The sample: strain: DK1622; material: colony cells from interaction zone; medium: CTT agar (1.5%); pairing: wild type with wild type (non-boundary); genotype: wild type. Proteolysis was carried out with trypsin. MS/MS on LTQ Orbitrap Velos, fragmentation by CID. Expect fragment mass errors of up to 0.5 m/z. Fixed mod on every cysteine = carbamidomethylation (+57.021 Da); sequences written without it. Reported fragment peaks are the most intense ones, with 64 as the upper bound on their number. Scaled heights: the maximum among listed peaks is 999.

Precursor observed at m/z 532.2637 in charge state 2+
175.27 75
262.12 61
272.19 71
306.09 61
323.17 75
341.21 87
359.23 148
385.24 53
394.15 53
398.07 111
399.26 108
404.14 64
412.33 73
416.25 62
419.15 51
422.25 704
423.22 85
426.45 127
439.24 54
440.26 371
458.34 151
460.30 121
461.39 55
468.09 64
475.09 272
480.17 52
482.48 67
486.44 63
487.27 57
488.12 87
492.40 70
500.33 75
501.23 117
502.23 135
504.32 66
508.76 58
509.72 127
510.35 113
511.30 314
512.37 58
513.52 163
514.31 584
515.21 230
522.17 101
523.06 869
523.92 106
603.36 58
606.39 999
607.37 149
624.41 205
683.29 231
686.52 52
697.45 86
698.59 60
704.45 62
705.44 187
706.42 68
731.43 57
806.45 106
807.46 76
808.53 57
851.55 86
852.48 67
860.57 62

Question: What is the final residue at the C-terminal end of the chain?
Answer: R (arginine).

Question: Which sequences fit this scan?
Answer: EGATVAICSR (0.99)

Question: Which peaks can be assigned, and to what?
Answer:
606.39	y5
523.06	precursor-H2O++
422.25	y3
440.26	b5-H2O
511.30	b6-H2O
624.41	b7-H2O
705.44	y6
458.34	b5
607.37	y5 13C
359.23	b4
806.45	y7
341.21	b4-H2O
423.22	y3 13C
175.27	y1
706.42	y6 13C
860.57	y8-NH3
262.12	y2
512.37	b6-H2O 13C

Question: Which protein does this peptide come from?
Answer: Oxidoreductase, short chain dehydrogenase/reductase family (MXAN_0915, Q1DDU7), residues 30 to 39.

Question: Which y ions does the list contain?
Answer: y1, y2, y3, y5, y6 and y7.

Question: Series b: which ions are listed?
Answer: b4 and b5.

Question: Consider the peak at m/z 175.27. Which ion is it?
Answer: m/z 175.27 represents y1, namely the last residue (R), charge 1+.